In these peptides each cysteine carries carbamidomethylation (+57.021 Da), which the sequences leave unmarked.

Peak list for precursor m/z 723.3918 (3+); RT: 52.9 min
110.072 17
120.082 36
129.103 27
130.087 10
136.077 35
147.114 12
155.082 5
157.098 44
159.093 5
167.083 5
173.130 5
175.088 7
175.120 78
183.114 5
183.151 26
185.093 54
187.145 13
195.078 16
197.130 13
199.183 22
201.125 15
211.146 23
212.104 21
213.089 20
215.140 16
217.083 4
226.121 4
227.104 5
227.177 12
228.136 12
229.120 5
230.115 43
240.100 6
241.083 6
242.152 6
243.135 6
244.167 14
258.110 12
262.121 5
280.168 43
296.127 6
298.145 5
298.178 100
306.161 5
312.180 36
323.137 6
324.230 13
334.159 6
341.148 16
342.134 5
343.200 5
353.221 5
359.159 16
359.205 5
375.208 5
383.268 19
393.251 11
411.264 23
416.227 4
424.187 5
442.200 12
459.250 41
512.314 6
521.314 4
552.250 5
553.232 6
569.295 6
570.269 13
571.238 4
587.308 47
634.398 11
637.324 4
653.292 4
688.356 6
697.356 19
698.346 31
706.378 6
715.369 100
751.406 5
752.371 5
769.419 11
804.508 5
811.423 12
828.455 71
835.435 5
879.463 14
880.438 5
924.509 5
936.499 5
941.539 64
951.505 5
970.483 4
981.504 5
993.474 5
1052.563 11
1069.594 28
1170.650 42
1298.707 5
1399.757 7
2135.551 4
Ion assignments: y1 (175.120); y2 (312.180); y3 (459.250); y4 (587.308); y5 (715.369); y6 (828.455); y7 (941.539); y8 (1069.594); y9 (1170.650); y10 (1298.707); y11 (1399.757); y14 2+ (879.463); b2 (185.093); b3 (298.178); b4 (411.264); b5 (512.314); b7 (769.419); y4-H2O (569.295); y5-NH3 (698.346); y6-NH3 (811.423); y7-NH3 (924.509); y8-NH3 (1052.563); b2-H2O (167.083); b3-H2O (280.168); b4-H2O (393.251); b7-H2O (751.406); b9-NH3 (981.504); a2 (157.098); a4 (383.268); internal PL-CO (183.151); internal LT-CO (187.145); internal LT-H2O (197.130); internal LL-CO (199.183); internal PL (211.146); internal TQ-H2O (212.104); internal LT (215.140); internal LL (227.177); internal TQ (230.115); internal QE-H2O (240.100); internal QL (242.152); internal QE (258.110); internal PLL (324.230); internal TQE-H2O (341.148); internal LTQ (343.200); internal TQE (359.159); immonium H (110.072); immonium F (120.082)
Peptide candidates: {"SPLLTQETQTQLLQQFHR": "almost certain"}
Elemental formula: C95H154N28O30 | Error: +6.9 ppm | Intensity explained: 75% | Bonds covered: 15 of 17 | Protein match: Matrix metalloproteinase-26 (MMP26, Q9NRE1) | Position in protein: 46-63 | Protein's organism: Homo sapiens | Neutral mass: 2167.154 Da

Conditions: The sample was obtained from Homo sapiens. Which fragmentation method? HCD.